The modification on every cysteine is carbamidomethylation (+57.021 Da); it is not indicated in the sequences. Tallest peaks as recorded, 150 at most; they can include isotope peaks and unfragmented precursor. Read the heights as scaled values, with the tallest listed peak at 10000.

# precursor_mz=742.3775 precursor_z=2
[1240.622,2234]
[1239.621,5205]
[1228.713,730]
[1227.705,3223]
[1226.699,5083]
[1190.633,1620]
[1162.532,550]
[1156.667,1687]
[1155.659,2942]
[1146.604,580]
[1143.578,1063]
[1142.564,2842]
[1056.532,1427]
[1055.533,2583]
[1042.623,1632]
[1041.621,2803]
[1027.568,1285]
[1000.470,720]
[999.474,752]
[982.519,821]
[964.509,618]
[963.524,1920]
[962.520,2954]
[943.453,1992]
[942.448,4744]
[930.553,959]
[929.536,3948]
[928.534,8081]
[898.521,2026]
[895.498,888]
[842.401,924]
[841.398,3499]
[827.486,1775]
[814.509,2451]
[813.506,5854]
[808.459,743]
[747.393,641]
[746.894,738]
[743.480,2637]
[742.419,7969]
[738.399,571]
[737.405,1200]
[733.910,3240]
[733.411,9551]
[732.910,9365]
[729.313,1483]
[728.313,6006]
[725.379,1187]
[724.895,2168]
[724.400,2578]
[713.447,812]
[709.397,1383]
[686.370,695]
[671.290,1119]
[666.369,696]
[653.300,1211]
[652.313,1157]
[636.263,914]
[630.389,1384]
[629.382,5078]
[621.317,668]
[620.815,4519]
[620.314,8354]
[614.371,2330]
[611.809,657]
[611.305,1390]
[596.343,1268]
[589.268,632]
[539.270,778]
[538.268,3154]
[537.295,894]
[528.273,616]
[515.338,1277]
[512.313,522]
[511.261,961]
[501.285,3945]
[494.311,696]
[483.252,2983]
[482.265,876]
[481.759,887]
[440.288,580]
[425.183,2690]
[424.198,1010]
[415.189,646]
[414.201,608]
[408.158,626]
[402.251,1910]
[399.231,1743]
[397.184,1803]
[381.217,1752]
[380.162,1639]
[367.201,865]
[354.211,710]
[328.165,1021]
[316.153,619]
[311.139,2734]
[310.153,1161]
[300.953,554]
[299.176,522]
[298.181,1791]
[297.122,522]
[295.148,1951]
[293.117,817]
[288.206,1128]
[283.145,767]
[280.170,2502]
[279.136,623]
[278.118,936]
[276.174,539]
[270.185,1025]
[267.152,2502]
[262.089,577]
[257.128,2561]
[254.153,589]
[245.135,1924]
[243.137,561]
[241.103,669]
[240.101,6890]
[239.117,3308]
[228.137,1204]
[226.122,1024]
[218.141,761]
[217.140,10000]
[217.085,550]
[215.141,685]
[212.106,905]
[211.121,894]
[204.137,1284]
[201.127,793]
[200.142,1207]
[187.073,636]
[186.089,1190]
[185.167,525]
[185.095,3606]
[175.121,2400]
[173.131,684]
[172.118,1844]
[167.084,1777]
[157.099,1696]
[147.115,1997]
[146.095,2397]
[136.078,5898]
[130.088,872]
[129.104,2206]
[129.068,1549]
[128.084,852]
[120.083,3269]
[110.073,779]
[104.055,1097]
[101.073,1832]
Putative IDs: {"MIPSLTLGCGSYGK": 0.99}
Calculated monoisotopic mass: 1482.7211 Da
Error: +13.0 ppm
Backbone bonds with an ion: 11 of 13
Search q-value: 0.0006
Peak annotations:
y1+ 147.115
y2+ 204.137
y3+ 367.201
y5+ 511.261
y6+ 671.290
y7+ 728.313
y8+ 841.398
y9+ 942.448
y10+ 1055.533
y10++ 528.273
y11+ 1142.564
y12+ 1239.621
y12++ 620.314
b2+ 245.135
y1-H2O+ 129.104
y1-NH3+ 130.088
y12-H2O++ 611.305
a2+ 217.140
internal IPS-H2O 280.170
internal IPS 298.181
internal PSLT 399.231
internal PSLTL 512.313
imm M 104.055
imm Y 136.078
a2+ iso1 218.141
y12-H2O++ iso1 611.809
y12++ iso1 620.815
y12++ iso2 621.317
y7+ iso1 729.313
y8+ iso1 842.401
y9+ iso1 943.453
y10+ iso1 1056.532
y11+ iso1 1143.578
y12+ iso1 1240.622

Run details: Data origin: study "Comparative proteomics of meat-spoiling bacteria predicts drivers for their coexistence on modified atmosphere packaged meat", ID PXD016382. Conditions of this sample: material: bacterial cells; medium: meat simulation medium; time: exponential growth phase. Enzyme: trypsin. Recorded with HCD fragmentation (instrument: Q Exactive HF-X).